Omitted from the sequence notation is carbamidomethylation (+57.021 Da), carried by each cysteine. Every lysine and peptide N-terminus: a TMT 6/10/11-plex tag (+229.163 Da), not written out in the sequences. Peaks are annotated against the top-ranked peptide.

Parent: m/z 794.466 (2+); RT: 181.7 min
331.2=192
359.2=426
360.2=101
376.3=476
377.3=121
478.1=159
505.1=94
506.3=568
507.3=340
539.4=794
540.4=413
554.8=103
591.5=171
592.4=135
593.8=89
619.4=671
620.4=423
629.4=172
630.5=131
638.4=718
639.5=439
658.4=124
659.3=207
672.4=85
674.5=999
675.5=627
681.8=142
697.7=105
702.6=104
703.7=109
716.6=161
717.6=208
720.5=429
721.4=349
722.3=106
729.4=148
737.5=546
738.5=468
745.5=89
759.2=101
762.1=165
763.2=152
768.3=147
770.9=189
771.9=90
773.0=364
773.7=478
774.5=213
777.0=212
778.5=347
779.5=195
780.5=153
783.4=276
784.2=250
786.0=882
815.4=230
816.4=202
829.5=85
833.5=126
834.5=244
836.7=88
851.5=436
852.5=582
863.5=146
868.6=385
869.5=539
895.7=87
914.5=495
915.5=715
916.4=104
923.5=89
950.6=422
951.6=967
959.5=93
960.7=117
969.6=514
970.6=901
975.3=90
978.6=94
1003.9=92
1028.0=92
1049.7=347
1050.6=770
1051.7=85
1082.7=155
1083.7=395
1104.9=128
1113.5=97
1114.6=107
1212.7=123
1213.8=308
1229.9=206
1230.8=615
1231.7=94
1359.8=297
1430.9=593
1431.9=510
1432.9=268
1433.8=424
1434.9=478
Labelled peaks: 376.3 y1 +K; 539.4 y2 +Y; 638.4 y3 +V; 737.5 y4 +V; 868.6 y5 +M; 969.6 y6 +T; 1082.7 y7 +I; 1229.9 y8 +F; 359.2 b1 +E; 506.3 b2 +F; 619.4 b3 +I; 720.5 b4 +T; 851.5 b5 +M; 950.6 b6 +V; 1049.7 b7 +V; 1212.7 b8 +Y; 833.5 b5-H2O; 331.2 a1; 591.5 a3; 360.2 b1 13C; 377.3 y1 13C
ID: EFITMVVYK
Estimated probability: 99%
Modifications: only the fixed ones
Backbone bonds with an ion: 8 of 8
Source protein: Calpain-7 (CAPN7, Q9Y6W3)
Residues: 604-612
Organism: Homo sapiens
Measured neutral mass: 1586.917 Da
Residues whose order the peaks leave open: none

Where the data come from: The sample analysed here came from Homo sapiens. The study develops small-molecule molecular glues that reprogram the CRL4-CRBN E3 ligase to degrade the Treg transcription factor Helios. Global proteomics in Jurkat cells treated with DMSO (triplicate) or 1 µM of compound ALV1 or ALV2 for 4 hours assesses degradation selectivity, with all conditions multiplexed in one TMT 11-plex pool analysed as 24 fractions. Experimental condition: run type: fraction series; strain: Jurkat; material: cells; health: T-cell acute lymphoblastic leukemia cell line; time: 4 hours; tmt channels: vehicle (DMSO) x3, ALV1 1 µM, ALV2 1 µM; fraction: 15. Proteolysis: trypsin. The instrument was Orbitrap Fusion Lumos, and the fragmentation method was CID. Low-resolution MS/MS; allow 0.5 m/z on fragment masses.